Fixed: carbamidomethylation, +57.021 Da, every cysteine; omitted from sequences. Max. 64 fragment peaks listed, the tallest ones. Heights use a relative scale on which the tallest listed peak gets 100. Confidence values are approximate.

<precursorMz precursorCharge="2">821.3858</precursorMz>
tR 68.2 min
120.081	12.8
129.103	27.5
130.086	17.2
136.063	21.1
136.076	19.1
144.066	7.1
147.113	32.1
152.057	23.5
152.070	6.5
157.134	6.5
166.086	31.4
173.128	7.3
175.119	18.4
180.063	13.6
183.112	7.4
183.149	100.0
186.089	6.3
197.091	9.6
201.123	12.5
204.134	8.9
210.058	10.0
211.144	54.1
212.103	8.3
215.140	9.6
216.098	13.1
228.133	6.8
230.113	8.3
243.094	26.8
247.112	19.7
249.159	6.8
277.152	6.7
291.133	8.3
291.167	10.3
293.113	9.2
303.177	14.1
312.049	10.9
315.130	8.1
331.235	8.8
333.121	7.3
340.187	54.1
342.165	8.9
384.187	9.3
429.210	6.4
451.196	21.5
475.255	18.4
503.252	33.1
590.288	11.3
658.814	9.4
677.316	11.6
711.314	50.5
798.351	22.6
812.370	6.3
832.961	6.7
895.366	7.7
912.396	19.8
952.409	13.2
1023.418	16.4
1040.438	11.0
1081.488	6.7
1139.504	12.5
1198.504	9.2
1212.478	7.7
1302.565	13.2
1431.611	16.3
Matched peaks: y1 +K at 147.113, y2 +G at 204.134, y3 +S at 291.167, y4 +C at 451.196, y6 +PY at 711.314, y7 +S at 798.351, y8 +N at 912.396, y9 +Q at 1040.438, y10 +V at 1139.504, y11 +Y at 1302.565, y12 +E at 1431.611, b2 +PI at 211.144, b3 +E at 340.187, b4 +Y at 503.252, y1-H2O at 129.103, y1-NH3 at 130.086, y8-NH3 at 895.366, y9-NH3 at 1023.418, a2 at 183.149, a4 at 475.255, prec-H2O 2+ at 812.370, int(VQ) at 228.133, int(EY) at 293.113, int(VQNS) at 429.210, imm(Y) at 136.076
Potential peptides:
1. PIEYVQNSPYCSGK (confident)
Modifications: only the fixed ones; Molecular formula: C72H108N18O24S; Precursor mass error: +4.0 ppm; Protein: BAAT_C domain-containing protein (CELE_T05E7.1, O01862); Residues: 205-218; Precursor neutral mass: 1640.757 Da

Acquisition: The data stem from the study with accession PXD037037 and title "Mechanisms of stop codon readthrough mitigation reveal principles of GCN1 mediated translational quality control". Organisms in this study: Caenorhabditis elegans and Homo sapiens. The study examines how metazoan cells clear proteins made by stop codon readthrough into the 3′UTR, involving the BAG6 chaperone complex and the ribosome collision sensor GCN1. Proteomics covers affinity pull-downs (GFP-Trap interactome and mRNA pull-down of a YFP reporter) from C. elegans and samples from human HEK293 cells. Digestion protease: trypsin. These are HCD spectra acquired on Q Exactive HF.